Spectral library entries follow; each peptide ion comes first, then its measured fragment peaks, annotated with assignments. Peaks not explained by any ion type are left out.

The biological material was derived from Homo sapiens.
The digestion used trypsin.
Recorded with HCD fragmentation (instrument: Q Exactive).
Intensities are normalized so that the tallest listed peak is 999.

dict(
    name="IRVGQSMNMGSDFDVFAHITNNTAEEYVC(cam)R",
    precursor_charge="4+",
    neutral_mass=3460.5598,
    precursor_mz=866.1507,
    x=np.array([886.453, 855.363, 597.278, 926.407, 1356.590, 726.324, 641.372, 335.150, 772.413, 434.218, 253.166, 175.119, 554.341, 223.155, 356.171, 251.150, 1469.671, 318.124, 1606.728, 613.378, 1255.535, 1276.584, 246.091, 209.103, 1339.566, 322.185, 263.102, 469.260, 744.421, 173.092, 270.192, 145.097, 455.240, 1074.514, 1027.457, 1521.639, 837.358, 1142.500, 285.155, 259.093, 242.079, 260.086, 218.095, 378.132, 189.069]),
    abundance=np.array([999, 924, 743, 671, 665, 553, 541, 502, 463, 426, 370, 363, 329, 329, 288, 270, 259, 258, 242, 240, 225, 134, 132, 131, 118, 104, 103, 100, 99, 95, 94, 92, 92, 91, 88, 85, 83, 79, 68, 65, 63, 62, 61, 58, 57]),
    assignment=["b8", "y6", "y4", "y7", "y11", "y5", "b6", "y2", "b7", "y3", "b2-NH3", "y1", "b5", "int. HI-CO", "int. FAH", "int. HI", "y12", "y2-NH3", "y13", "a6", "y10", "b12", "int. MN", "int. AH", "y11-NH3", "int. AHI", "int. DF", "int. FAHI", "a7", "int. TA", "b2", "int. TA-CO", "int. VFAH", "b10", "y8", "b14-NH3", "y6-H2O", "y19-NH3++", "int. VGQ", "int. EE", "int. GSD-H2O", "int. GSD", "int. MN-CO", "int. DFD", "int. MG"]
)
ID confidence: confident

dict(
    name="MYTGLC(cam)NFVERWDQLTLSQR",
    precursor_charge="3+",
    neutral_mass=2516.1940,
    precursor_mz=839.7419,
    x=np.array([267.116, 845.484, 175.119, 1112.055, 1061.532, 976.475, 295.111, 390.209, 604.345, 896.460, 304.127, 275.080, 960.516, 717.431, 651.850, 503.291, 373.185, 422.150, 272.161, 765.904, 173.129, 1146.592, 396.159, 265.118, 716.371, 1103.547, 1193.579, 216.098, 237.122, 1414.700, 254.149, 286.151, 435.170, 1513.766, 247.107, 159.091, 828.464, 159.076, 967.968, 1033.524, 158.093, 322.140, 827.468, 201.124, 1103.045, 486.264, 887.955, 303.175, 1033.017, 432.190, 458.213, 244.092, 242.150, 229.118, 183.113]),
    abundance=np.array([999, 350, 276, 240, 195, 192, 186, 156, 135, 116, 114, 92, 89, 85, 85, 84, 80, 76, 73, 72, 71, 70, 63, 62, 61, 61, 60, 56, 55, 54, 54, 53, 52, 52, 42, 39, 27, 26, 26, 25, 25, 22, 22, 22, 21, 18, 18, 18, 18, 18, 17, 16, 15, 15, 15]),
    assignment=["a2", "y7", "y1", "y18++", "y17++", "y15++", "b2", "y3", "y5", "y14++", "int. YTG-H2O", "int. C(cam)N", "y8", "y6", "y10++", "y4", "y3-NH3", "int. C(cam)NF", "int. TGL", "y12++", "int. LS-CO", "y9", "b3", "int. YT", "y11++", "y18-NH3++", "y19++", "int. SQ", "int. YT-CO", "y11-NH3", "int. TGL-H2O", "y2-NH3", "b4-H2O", "y12-NH3", "int. YT-H2O", "W immonium", "y7-NH3", "int. TG", "y15-NH3++", "y16++ iso1", "y1-NH3", "int. YTG", "y7-H2O", "int. LS", "y18-H2O++", "y4-NH3", "y14-NH3++", "y2", "y16++", "int. TGLC(cam)", "int. RWD", "int. DQ", "int. QL", "int. VE", "int. LS-H2O"]
)
ID confidence: confident